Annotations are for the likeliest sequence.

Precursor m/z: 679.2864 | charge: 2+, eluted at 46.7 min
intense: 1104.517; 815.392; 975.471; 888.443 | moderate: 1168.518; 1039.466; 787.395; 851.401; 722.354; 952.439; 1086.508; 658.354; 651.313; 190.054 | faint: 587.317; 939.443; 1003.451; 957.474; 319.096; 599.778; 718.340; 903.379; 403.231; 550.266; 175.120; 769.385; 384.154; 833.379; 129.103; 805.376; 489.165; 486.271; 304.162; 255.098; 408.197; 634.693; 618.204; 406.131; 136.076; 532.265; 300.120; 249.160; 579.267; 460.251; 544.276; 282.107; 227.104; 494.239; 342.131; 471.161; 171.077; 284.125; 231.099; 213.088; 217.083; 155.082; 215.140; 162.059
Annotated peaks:
* 175.120 = y1 +R
* 304.162 = y2 +E
* 403.231 = y3 +V
* 550.266 = y4 +M(ox)
* 651.313 = y5 +T
* 722.354 = y6 +A
* 851.401 = y7 +E
* 952.439 = y8 +T
* 1039.466 = y9 +S
* 1168.518 = y10 +E
* 190.054 = b1 +(ac)-M(ox)
* 319.096 = b2 +E
* 406.131 = b3 +S
* 486.271 = y4-CH4SO
* 587.317 = y5-CH4SO
* 658.354 = y6-CH4SO
* 787.395 = y7-CH4SO
* 833.379 = y7-H2O
* 888.443 = y8-CH4SO
* 975.471 = y9-CH4SO
* 1104.517 = y10-CH4SO
* 255.098 = b2-CH4SO
* 342.131 = b3-CH4SO
* 489.165 = b4-H2O
* 618.204 = b5-H2O
* 162.059 = a1
Suggested sequence: (ac)-M(ox)ESTEATM(ox)VER, 99%
Chemical formula: C52H88N14O24S2
Calculated monoisotopic mass: 1356.5537 Da
Precursor error: +3.3 ppm
Intensity explained: 74%
Bond coverage: 10 of 10
Species: Toxoplasma gondii
Neutral mass: 1356.558 Da
Order not fixed by the main ion series: none

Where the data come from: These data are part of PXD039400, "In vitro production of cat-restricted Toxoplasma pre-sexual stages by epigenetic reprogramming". Organisms in this study: Homo sapiens and Toxoplasma gondii RH. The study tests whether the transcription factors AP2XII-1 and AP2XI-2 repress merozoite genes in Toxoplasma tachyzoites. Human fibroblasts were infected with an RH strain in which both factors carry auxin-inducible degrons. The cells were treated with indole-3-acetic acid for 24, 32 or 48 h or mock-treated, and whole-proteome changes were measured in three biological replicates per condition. The sample: strain: RH AP2XII-1 mAID / AP2XI-2 mAID; material: infected human foreskin fibroblast cells; genotype: AP2XII-1 and AP2XI-2 conditional double knockdown (auxin-inducible degron); treatment: indole-3-acetic acid (AP2 depletion); time: 48 h; medium: DMEM with 10% fetal bovine serum. Protease used: trypsin. Tandem mass spectra were obtained on Q Exactive HF.